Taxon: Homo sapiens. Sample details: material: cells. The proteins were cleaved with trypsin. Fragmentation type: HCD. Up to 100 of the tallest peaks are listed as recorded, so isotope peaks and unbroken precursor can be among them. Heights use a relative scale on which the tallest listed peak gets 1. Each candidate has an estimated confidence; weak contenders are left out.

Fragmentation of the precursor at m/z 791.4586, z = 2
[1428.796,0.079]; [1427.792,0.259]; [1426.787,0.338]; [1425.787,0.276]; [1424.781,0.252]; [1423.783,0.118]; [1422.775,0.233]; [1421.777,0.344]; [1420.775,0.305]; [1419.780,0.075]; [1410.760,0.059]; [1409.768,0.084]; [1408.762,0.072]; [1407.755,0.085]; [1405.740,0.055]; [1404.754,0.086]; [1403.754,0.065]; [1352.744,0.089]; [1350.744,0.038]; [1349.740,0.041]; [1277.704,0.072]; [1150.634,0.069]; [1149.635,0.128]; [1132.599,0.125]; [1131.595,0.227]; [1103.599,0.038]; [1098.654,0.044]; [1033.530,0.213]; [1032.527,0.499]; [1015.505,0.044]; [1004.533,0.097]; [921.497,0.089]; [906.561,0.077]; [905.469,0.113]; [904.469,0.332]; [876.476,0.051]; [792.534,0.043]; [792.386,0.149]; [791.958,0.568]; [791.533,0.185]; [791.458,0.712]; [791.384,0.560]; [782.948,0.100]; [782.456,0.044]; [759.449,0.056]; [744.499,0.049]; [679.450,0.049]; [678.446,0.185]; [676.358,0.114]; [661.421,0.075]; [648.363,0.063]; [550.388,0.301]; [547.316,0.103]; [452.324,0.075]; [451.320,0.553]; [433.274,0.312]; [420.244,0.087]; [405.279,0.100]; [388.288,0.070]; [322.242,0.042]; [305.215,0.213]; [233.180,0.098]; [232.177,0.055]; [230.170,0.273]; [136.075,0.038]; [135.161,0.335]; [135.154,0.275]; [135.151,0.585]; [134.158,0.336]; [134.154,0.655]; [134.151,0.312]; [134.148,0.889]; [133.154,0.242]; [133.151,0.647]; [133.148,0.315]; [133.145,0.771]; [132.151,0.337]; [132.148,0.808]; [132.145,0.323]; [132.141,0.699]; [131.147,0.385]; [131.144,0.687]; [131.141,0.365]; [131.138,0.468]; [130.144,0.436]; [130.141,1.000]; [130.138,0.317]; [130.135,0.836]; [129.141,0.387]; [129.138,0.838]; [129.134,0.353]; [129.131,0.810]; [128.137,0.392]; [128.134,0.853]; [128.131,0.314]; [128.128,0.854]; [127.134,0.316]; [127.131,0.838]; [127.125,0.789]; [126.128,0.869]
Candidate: (tmtpro)-QNEDLQVK(tmtpro), 0.99
Calculated mass: 1580.9019 Da | Precursor error: +0.5 ppm | Matched intensity: 84% | Cleavages seen: 6 of 7 | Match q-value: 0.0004 | Taxon: Homo sapiens | Measured neutral mass: 1580.903 Da
Marked peaks: 126.128 reporter | 127.125 reporter | 127.131 reporter | 127.134 reporter | 128.128 reporter | 128.131 reporter | 128.134 reporter | 128.137 reporter | 129.131 reporter | 129.134 reporter | 129.138 reporter | 129.141 reporter | 130.135 reporter | 130.138 reporter | 130.141 reporter | 130.144 reporter | 131.138 reporter | 131.141 reporter | 131.144 reporter | 131.147 reporter | 132.141 reporter | 132.145 reporter | 132.148 reporter | 132.151 reporter | 133.145 reporter | 133.148 reporter | 133.151 reporter | 133.154 reporter | 134.148 reporter | 134.151 reporter | 134.154 reporter | 134.158 reporter | 135.151 reporter | 135.154 reporter | 135.161 reporter | 305.215 tag ion | 405.279 a1 | 433.274 b1 | 451.320 y1 | 452.324 y1 isotope | 547.316 b2 | 550.388 y2 | 648.363 a3 | 661.421 y3-NH3 | 676.358 b3 | 678.446 y3 | 679.450 y3 isotope | 782.456 parent-H2O++ | 782.948 parent-NH3++ | 791.458 parent++ | 791.958 parent++ isotope | 876.476 a5 | 904.469 b5 | 905.469 b5 isotope | 906.561 y5 | 1004.533 a6 | 1015.505 b6-NH3 | 1032.527 b6 | 1033.530 b6 isotope | 1103.599 a7 | 1131.595 b7 | 1132.599 b7 isotope | 1149.635 y7 | 1150.634 y7 isotope